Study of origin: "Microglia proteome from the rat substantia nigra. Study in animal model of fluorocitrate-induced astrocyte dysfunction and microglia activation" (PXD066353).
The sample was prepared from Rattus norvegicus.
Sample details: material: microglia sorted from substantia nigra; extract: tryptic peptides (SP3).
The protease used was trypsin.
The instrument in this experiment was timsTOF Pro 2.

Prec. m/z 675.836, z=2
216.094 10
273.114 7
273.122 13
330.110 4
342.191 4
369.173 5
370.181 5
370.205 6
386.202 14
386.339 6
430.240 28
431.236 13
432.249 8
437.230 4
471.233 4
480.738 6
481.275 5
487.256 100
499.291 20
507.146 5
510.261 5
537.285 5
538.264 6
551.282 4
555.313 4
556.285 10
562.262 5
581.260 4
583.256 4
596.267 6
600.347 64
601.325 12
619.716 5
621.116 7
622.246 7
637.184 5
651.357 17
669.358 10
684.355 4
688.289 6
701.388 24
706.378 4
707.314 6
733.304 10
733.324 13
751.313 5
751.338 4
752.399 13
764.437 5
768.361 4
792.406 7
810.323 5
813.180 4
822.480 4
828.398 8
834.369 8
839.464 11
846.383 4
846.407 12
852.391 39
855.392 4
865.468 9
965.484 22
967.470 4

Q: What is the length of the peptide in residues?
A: It contains 13 residues.

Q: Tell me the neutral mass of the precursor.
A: 1349.657 Da, where the mass equals 2 times (m/z − 1.00728).

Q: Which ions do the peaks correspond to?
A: 430.240: y4; 487.256: y5 +G; 600.347: y6 +I; 701.388: y7 +T; 852.391: y8 +C(+47.98); 965.484: y9 +I; 216.094: b2 +NT; 273.122: b3 +G; 386.202: b4 +I; 499.291: b5 +I; 751.338: b7 +C(+47.98)T; 684.355: y7-NH3; 342.191: y7-H2O++; 834.369: y8-H2O; 369.173: b4-NH3; 481.275: b5-H2O; 733.324: b7-H2O; 846.407: b8-H2O

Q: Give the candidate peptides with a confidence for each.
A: NTGIIC(+47.98)TIGPASR
How sure: 0.90
Alternative assignments: n/a